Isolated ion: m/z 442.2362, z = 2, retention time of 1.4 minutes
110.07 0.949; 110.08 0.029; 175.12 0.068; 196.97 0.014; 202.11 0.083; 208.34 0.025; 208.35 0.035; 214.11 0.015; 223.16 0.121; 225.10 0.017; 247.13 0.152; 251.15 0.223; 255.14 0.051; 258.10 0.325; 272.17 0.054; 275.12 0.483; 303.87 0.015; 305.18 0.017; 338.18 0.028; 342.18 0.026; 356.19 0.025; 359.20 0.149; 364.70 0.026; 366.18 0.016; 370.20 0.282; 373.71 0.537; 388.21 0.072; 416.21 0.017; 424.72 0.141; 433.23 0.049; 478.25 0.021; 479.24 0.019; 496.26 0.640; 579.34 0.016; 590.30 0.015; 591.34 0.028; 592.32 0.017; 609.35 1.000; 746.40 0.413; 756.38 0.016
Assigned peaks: 175.12 is y1; 272.17 is y2; 359.20 is y3; 496.26 is y4; 609.35 is y5; 305.18 is y5 2+; 746.40 is y6; 373.71 is y6 2+; 275.12 is b2; 388.21 is b3; 255.14 is y2-NH3; 342.18 is y3-NH3; 478.25 is y4-H2O; 479.24 is y4-NH3; 591.34 is y5-H2O; 592.32 is y5-NH3; 364.70 is y6-H2O 2+; 370.20 is b3-H2O; 247.13 is a2; 433.23 is precursor-H2O 2+; 223.16 is internal HL-CO; 225.10 is internal HS; 251.15 is internal HL; 338.18 is internal LHS; 110.07 is H immonium
Candidates, best first:
#1 HHLHSPR, probability 99%
Modifications: none | Explained intensity: 87% | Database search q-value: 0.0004 | From protein: Sarcoplasmic reticulum histidine-rich calcium-binding protein (HRC, P23327) | Organism: Homo sapiens | Neutral mass: 882.458 Da | Order not shown by the fragments: none

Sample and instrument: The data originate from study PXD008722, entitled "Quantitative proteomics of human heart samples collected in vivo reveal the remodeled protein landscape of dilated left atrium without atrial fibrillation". The origin of the sample is Homo sapiens. Digestion protease: trypsin. These are HCD spectra acquired on Q Exactive.